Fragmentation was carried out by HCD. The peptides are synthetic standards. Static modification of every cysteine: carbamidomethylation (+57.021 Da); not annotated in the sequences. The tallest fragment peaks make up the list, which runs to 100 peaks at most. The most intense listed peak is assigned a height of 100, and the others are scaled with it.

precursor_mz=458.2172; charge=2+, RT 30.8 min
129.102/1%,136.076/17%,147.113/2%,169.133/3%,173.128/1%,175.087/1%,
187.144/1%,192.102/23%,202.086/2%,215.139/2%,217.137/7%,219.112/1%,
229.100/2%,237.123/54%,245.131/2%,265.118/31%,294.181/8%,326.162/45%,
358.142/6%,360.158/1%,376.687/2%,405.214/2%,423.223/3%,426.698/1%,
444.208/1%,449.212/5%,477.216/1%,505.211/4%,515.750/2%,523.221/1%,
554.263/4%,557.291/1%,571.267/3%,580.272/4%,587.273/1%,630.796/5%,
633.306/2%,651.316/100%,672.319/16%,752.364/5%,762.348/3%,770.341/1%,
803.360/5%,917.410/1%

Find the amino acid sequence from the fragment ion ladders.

Precursor record: m/z 458.2172 | charge 2+ | neutral mass 914.420 Da.

y ladder (C-terminus first), start = water + proton (19.018):
y1 147.113: +128.095 = K
y2 294.181: +147.068 = F
y3 423.223: +129.042 = E
y4 554.263: +131.040 = M
y5 651.316: +97.053 = P
y6 752.364: +101.048 = T
Step from the final y ion to the whole peptide (MH+): 163.06 = Y

Match = YTPMEFK, mass (calc.) = 914.421 Da.

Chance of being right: 99%
Peak assignments: y1-H2O (129.102) | Imm-Y (136.076) | y1 (147.113) | internal-PM (229.100) | a2 (237.123) | b2 (265.118) | y2 (294.181) | y5++ (326.162) | internal-PME (358.142) | y6++ (376.687) | y3-H2O (405.214) | y3 (423.223) | precursor-H2O++ (449.212) | internal-PMEF (505.211) | y4 (554.263) | y5-H2O (633.306) | y5 (651.316) | y6 (752.364)